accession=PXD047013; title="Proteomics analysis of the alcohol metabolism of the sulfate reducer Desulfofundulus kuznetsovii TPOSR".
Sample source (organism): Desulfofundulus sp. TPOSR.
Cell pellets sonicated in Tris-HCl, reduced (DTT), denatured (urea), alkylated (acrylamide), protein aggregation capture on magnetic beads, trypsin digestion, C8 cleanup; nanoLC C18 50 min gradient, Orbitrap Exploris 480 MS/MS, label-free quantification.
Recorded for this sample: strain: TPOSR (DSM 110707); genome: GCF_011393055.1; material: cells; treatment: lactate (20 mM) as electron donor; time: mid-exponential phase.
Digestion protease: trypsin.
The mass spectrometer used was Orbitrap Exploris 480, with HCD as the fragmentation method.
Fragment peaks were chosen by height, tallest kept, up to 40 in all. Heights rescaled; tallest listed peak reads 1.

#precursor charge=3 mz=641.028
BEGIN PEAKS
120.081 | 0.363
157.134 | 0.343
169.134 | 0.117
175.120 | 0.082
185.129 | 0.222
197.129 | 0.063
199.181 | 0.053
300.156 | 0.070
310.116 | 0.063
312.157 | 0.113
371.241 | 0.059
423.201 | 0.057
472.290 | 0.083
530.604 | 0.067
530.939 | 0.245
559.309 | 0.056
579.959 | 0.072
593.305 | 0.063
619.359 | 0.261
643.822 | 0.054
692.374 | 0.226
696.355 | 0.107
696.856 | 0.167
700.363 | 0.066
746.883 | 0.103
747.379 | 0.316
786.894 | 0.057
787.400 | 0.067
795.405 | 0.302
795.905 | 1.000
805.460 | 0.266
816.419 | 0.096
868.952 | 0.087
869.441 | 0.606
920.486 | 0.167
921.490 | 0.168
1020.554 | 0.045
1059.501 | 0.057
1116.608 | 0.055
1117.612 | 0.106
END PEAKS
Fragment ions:
Imm-F: 120.081
y1: 175.120
b3: 310.116
internal-PVD: 312.157
y3: 371.241
b4: 423.201
y4: 472.290
b6: 593.305
y5: 619.359
b7: 692.374
b8: 805.460
y8: 920.486
y8 isotope: 921.490
b11: 1116.608
Candidates: {"GDHIIGVIPVDSVFTPVR": "99%"}
Share of listed intensity explained: 31% | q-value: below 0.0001 | Observed mass: 1920.062 Da | Stretches of unproven order: G1-H3, I5-G6, P9-V10, S12-V13, P16-V17